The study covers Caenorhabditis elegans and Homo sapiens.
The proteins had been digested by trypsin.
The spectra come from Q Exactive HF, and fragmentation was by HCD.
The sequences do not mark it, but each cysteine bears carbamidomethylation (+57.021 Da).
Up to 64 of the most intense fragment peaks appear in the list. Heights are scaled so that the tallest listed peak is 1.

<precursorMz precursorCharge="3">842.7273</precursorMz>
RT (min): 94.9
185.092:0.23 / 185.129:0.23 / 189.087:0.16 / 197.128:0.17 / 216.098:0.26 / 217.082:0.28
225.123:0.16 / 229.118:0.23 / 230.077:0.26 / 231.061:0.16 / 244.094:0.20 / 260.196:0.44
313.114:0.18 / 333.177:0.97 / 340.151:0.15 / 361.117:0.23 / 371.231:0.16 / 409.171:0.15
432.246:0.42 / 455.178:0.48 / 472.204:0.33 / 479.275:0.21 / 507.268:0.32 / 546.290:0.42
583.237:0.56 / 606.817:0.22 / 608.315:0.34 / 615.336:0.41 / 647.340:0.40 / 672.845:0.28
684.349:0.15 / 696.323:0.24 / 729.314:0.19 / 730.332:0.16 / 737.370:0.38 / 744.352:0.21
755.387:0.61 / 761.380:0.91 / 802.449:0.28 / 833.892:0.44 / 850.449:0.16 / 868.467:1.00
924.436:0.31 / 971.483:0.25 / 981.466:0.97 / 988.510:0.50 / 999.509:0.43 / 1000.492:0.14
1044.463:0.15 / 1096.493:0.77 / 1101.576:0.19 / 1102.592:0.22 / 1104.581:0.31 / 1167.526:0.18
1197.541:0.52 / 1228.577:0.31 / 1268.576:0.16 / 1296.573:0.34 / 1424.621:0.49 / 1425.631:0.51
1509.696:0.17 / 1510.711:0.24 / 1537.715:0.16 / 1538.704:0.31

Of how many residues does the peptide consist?
The peptide has 23 residues.

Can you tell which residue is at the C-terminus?
Lysine (K).

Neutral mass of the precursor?
By the relation M = (m/z − 1.00728) × 3, M is 2525.160 Da.

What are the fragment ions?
[(333.177, "y3+ +GEK"), (432.246, "y4+ +V"), (546.290, "y5+ +N"), (647.340, "y6+ +T"), (761.380, "y7+ +N"), (924.436, "y8+ +Y"), (981.466, "y9+ +G"), (1096.493, "y10+ +D"), (1197.541, "y11+ +T"), (185.129, "b2+ +LA"), (507.268, "b5+ +NAH"), (608.315, "b6+ +T"), (755.387, "b7+ +F"), (868.467, "b8+ +I"), (999.509, "b9+ +M"), (1228.577, "b11+ +ND"), (744.352, "y7-NH3+"), (737.370, "b7-H2O+"), (479.275, "a5+"), (189.087, "internal-DT-CO"), (216.098, "internal-NT"), (217.082, "internal-DT"), (230.077, "internal-ND"), (361.117, "internal-MND")]

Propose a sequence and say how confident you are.
#1 LANAHTFIMNDTTDGYNTNVGEK: 0.99

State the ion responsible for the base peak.
What appears at m/z 868.467 is b8+, namely the first 8 residues (LANAHTFI), charge 1+.

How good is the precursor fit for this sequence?
The theoretical m/z is 842.7237, which gives an error of +4.3 ppm.